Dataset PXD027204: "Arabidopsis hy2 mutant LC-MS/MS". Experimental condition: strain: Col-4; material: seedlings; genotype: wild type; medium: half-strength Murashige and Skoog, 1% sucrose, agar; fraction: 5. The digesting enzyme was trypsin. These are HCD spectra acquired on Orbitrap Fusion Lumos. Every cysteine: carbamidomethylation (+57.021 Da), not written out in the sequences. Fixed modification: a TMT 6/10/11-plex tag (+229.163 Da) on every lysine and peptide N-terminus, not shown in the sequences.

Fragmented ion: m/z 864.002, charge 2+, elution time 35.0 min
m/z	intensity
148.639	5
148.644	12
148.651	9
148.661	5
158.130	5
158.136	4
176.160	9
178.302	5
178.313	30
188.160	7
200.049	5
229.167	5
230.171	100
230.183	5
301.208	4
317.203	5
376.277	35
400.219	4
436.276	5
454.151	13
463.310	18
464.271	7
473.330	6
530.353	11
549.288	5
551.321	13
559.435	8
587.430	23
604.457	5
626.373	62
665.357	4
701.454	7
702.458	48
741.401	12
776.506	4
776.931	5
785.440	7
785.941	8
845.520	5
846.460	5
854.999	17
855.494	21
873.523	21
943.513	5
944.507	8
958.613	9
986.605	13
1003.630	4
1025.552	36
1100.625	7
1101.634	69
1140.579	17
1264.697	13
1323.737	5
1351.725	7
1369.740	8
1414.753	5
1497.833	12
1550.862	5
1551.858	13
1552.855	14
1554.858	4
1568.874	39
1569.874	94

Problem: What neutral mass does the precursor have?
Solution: Take the m/z, subtract 1.00728, multiply what remains by 2, and you get 1725.989 Da.

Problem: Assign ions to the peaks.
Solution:
tag ion 230.171
y(1) 376.277
y(2) 463.310
b(6)++ 551.321
a(1) 559.435
b(1) 587.430
y(3) 626.373
b(2) 702.458
y(4) 741.401
prec-H2O++ 854.999
prec-NH3++ 855.494
b(4) 873.523
a(5) 958.613
b(5) 986.605
y(7) 1025.552
b(6) 1101.634
y(8) 1140.579
b(7) 1264.697
a(8) 1323.737
b(8) 1351.725

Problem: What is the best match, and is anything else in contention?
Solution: KDGNIDYSK 99%

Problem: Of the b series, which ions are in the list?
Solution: b1, b2, b4, b5, b6, b7 and b8.

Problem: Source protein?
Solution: Asparagine--tRNA ligase, cytoplasmic 1 (SYNC1, Q9SW96), residues 294 to 302; it is shared, with other genes numbering 2.

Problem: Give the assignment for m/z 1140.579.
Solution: Ion: y(8). m/z: 1140.579. Corresponds to the last 8 residues (DGNIDYSK), charge 1+.

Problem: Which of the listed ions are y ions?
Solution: y1, y2, y3, y4, y7 and y8.